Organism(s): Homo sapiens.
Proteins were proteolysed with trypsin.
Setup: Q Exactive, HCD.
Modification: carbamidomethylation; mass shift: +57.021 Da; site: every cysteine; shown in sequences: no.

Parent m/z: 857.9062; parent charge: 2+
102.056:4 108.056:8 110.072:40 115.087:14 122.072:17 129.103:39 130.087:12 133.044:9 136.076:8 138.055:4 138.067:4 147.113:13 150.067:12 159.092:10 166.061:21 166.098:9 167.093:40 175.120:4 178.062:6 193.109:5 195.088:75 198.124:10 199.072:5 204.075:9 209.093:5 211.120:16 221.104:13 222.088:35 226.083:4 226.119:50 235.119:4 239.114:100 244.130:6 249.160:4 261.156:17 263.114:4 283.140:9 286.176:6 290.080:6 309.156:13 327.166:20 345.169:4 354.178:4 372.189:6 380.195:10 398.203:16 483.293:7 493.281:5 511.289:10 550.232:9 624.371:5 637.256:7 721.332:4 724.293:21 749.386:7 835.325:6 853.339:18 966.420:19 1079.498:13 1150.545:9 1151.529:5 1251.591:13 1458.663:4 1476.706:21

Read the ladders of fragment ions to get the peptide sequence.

Taking the precursor at m/z 857.9062 with its charge of 2+, we get a neutral mass of 1713.798 Da.

With water plus a proton (19.018) as the starting point, the y ladder from the C-terminus reads:
y1 147.113: +128.095 = K
y2 261.156: +114.043 = N
y4 550.232: +289.076 = perhaps C(+57.02) + E (order unknown)
y5 637.256: +87.024 = S
y6 724.293: +87.037 = S
y7 853.339: +129.046 = E
y8 966.420: +113.081 = L/I
y9 1079.498: +113.078 = L/I
y10 1150.545: +71.047 = A
y11 1251.591: +101.046 = T
y13 1476.706: +225.115 = perhaps P + Q (order unknown)
From the last y ion up to MH+: 238.10 = perhaps H + T (order unknown)

From a start of one proton (1.007), the b ions read from the N-terminal end:
b2 239.114: +238.107 = perhaps H + T (order unknown)
b(n) 749.386: +510.272 = residues left unassigned

The steps fix <gap 238.107><gap 225.115>TALLESS<gap 289.076>NK, where a mass stands for residues that they leave open. I and L are not distinguished.

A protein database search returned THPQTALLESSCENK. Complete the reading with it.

238.107 = TH (calculated 238.107)
225.115 = PQ (calculated 225.111)
289.076 = C(+57.02)E (calculated 289.073)
The whole peptide comes to 1713.799 Da, against 1713.798 measured.

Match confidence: near certain
Labelled peaks:
239.114 → b2+
226.119 → int PQ
110.072 → imm(H)
129.103 → y1-H2O+
724.293 → y6+
1476.706 → y13+
327.166 → int PQT
966.420 → y8+
853.339 → y7+
261.156 → y2+
398.203 → int PQTA
211.120 → a2+
147.113 → y1+
1251.591 → y11+
221.104 → b2-H2O+
1079.498 → y9+
309.156 → int PQT-H2O
130.087 → y1-NH3+
198.124 → int PQ-CO
511.289 → int PQTAL
133.044 → imm(C(cam))
550.232 → y4+
1150.545 → y10+
637.256 → y5+
749.386 → b7+
290.080 → int CE
244.130 → y2-NH3+
835.325 → y7-H2O+
372.189 → y3-H2O+
286.176 → int TAL
624.371 → int PQTALL
235.119 → int HP
102.056 → imm(E)